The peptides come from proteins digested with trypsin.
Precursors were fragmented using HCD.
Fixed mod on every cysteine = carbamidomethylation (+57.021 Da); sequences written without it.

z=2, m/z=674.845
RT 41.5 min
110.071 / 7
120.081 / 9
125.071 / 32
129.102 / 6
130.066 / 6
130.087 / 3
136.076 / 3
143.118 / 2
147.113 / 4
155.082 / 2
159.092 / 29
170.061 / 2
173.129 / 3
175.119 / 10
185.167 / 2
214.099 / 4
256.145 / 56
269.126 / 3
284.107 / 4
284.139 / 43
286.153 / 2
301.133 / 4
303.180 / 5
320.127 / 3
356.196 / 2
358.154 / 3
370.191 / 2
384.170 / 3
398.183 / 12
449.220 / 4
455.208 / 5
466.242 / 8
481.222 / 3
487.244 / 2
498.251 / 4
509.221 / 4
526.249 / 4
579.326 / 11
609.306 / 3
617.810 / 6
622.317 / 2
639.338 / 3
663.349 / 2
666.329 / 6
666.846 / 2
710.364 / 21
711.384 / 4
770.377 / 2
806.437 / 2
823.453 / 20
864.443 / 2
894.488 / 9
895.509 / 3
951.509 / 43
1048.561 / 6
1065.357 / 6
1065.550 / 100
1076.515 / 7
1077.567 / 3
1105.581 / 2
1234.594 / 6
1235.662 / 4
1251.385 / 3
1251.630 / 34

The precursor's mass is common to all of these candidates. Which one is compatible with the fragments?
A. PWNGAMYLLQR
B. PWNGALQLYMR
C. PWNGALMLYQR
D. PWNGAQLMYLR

C, peptide PWNGALMLYQR.

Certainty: very strong
Labelled peaks: 136.076 = immonium Y, 159.092 = immonium W, 175.119 = y1, 256.145 = a2, 284.139 = b2, 286.153 = y2-NH3, 301.133 = int. WN, 303.180 = y2, 356.196 = int. NGAL, 358.154 = int. WNG, 370.191 = a3, 398.183 = b3, 449.220 = y3-NH3, 455.208 = b4, 466.242 = y3, 509.221 = b5-NH3, 526.249 = b5, 579.326 = y4, 617.810 = y10-NH3^2, 666.329 = prec-NH3^2, 710.364 = y5, 770.377 = b7, 806.437 = y6-NH3, 823.453 = y6, 894.488 = y7, 951.509 = y8, 1065.550 = y9, 1234.594 = y10-NH3, 1251.630 = y10